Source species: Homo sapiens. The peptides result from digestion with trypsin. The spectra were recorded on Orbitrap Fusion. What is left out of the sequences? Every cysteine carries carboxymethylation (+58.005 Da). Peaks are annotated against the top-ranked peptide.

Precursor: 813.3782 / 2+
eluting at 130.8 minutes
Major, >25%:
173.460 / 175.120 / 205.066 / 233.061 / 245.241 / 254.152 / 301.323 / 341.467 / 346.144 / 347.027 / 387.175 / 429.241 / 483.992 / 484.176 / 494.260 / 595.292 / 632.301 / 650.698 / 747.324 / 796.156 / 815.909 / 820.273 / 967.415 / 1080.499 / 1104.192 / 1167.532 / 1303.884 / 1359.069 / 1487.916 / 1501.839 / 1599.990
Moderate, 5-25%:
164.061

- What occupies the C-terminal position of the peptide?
  R (arginine).

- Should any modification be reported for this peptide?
  No, there is none to report.

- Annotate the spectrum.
  - y1 +R, 175.12
- y5, 632.30
- y6 +D, 747.32
- y8 +GY, 967.42
- y9 +L, 1080.50
- y10 +S, 1167.53
- b2 +AC, 233.06
- b3 +L, 346.14
- a2, 205.07

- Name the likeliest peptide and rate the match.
  ACLISLGYDVENDR - 99%

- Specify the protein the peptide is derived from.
  Alpha-actinin-4 (ACTN4, O43707), residues 792 to 805.

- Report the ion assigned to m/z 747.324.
  m/z 747.324 = y6; the last 6 residues (DVENDR), charge 1+.

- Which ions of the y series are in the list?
  y1, y5, y6, y8, y9 and y10.